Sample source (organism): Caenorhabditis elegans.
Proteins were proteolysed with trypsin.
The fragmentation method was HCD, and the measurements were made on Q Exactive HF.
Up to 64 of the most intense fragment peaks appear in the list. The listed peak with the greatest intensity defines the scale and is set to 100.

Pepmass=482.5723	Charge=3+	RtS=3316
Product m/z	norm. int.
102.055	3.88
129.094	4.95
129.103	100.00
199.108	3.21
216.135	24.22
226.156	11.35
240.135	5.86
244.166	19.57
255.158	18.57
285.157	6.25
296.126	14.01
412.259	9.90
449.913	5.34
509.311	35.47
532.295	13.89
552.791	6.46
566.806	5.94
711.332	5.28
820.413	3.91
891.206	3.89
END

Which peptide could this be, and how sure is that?
SKS(+79.97)PEAEKPPAPK
Certainty: firm

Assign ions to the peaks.
- 244.166: y2
- 412.259: y4
- 509.311: y5
- 255.158: y5++
- 532.295: y10++
- 216.135: b2
- 129.103: y1-H2O
- 226.156: y2-H2O
- 566.806: y11-H3PO4++
- 199.108: b2-NH3
- 285.157: b3-H3PO4
- 711.332: b7-H3PO4
- 552.791: b11-H3PO4++
- 449.913: p-H3PO4+++
- 102.055: imm. E

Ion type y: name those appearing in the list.
y2, y4, y5 and y10.

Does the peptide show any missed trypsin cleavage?
The peptide has 1, after K2.

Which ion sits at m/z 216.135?
m/z 216.135 is due to b2, that is, the first 2 residues (SK), charge 1+.